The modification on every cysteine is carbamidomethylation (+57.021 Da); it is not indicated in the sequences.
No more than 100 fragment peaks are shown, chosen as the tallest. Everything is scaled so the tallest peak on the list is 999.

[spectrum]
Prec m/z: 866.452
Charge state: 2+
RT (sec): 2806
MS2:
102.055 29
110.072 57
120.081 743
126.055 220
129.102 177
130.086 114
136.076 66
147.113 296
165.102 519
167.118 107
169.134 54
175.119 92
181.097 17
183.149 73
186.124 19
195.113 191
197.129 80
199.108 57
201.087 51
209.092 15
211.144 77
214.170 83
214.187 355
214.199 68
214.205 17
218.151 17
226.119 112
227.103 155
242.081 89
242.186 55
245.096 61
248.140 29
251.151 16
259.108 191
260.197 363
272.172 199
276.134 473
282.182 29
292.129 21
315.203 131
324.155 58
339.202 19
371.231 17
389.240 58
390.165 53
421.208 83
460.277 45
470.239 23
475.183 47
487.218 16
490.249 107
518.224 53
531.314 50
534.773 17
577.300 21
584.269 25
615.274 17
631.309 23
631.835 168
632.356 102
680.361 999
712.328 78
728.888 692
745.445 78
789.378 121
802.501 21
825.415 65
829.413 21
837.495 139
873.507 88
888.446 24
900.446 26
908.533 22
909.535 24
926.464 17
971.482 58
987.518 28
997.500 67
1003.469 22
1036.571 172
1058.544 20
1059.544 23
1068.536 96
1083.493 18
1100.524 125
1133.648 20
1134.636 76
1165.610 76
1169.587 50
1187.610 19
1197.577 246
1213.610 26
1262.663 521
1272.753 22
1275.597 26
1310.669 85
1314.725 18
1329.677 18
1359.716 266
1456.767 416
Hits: {"FQPPPEYQLTAAELK": "99%"}
Modifications: none
Monoisotopic mass: 1730.8879 Da
Bonds covered: 13 of 14
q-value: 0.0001
Taxon: Homo sapiens
Order taken from the database: F1-Q2
Peak assignments:
  102.055 imm. E
  120.081 imm. F
  129.102 y1-H2O
  130.086 y1-NH3
  136.076 imm. Y
  147.113 y1
  167.118 int PP-CO
  195.113 int PP
  199.108 int PE-CO
  201.087 int AE
  209.092 int PE-H2O
  226.119 int QP
  227.103 int PE
  242.186 y2-H2O
  248.140 a2
  259.108 b2-NH3
  260.197 y2
  276.134 b2
  292.129 int YQ
  324.155 int PPE
  371.231 y3-H2O
  389.240 y3
  390.165 int PEY
  421.208 int PPPE
  460.277 y4
  470.239 b4
  487.218 int PPEY
  518.224 int PEYQ
  531.314 y5
  584.269 int PPPEY
  615.274 int PPEYQ
  631.309 int PEYQL
  631.835 y11 2+
  632.356 y6
  680.361 y12 2+
  712.328 int PPPEYQ
  728.888 y13 2+
  745.445 y7
  873.507 y8
  1036.571 y9
  1165.610 y10
  1262.663 y11
  1359.716 y12
  1456.767 y13
Likely also present: VGPQYQAVVPDFDPAK/2 at m/z 865.94, with y2 218.151, y3 315.203, y5 577.300, y7 789.378, y8 888.446, y9 987.518

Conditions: Conditions of this sample: material: SDS-PAGE gel band of immunoprecipitate; treatment: immunoprecipitation with monoclonal antibody; extract: antibody pull-down, in-gel digest. The protein sample was treated with trypsin for digestion. Tandem mass spectra were obtained by HCD.